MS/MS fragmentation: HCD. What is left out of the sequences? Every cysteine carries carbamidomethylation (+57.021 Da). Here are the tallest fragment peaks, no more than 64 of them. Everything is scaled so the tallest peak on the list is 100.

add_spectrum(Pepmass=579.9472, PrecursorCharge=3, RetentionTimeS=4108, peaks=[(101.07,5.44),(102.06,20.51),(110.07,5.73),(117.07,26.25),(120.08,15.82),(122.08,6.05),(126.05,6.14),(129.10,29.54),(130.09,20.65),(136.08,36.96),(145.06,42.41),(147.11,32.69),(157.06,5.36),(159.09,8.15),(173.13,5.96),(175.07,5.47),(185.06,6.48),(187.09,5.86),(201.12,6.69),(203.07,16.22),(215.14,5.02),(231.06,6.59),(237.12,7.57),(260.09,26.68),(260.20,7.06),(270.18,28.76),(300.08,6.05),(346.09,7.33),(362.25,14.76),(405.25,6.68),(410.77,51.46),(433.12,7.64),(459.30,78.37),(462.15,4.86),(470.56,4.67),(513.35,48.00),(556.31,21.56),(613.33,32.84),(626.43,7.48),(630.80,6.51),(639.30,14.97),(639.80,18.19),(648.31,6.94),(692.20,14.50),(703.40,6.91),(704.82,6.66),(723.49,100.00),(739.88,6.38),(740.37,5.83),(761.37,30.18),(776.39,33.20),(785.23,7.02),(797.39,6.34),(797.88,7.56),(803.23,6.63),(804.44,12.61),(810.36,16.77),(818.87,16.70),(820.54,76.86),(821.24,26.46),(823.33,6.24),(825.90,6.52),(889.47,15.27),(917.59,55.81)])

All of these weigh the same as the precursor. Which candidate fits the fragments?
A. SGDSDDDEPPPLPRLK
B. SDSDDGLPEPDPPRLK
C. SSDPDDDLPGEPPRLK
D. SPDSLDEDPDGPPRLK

Choice A, SGDSDDDEPPPLPRLK. Matched b and y ion counts: 18 for A, 5 for B, 5 for C and 4 for D.

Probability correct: 99%
Fragment matches:
| m/z | ion |
|---|---|
| 723.49 | y6 |
| 459.30 | y8^2 |
| 820.54 | y7 |
| 917.59 | y8 |
| 410.77 | y7^2 |
| 513.35 | y4 |
| 145.06 | b2 |
| 147.11 | y1 |
| 129.10 | y1-H2O |
| 260.09 | b3 |
| 821.24 | b8 |
| 117.07 | a2 |
| 130.09 | y1-NH3 |
| 102.06 | immonium E |
| 203.07 | internal DS |
| 362.25 | y6^2 |
| 692.20 | b7 |
| 433.12 | internal DSDD |
| 626.43 | y5 |
| 346.09 | internal DDD |
| 260.20 | y2 |
| 405.25 | internal PPPL |
| 803.23 | b8-H2O |
| 231.06 | internal DD |
| 825.90 | y15^2 |
| 185.06 | internal DS-H2O |
| 739.88 | y13^2 |
| 797.39 | y14^2 |
| 175.07 | internal DS-CO |
| 462.15 | b5 |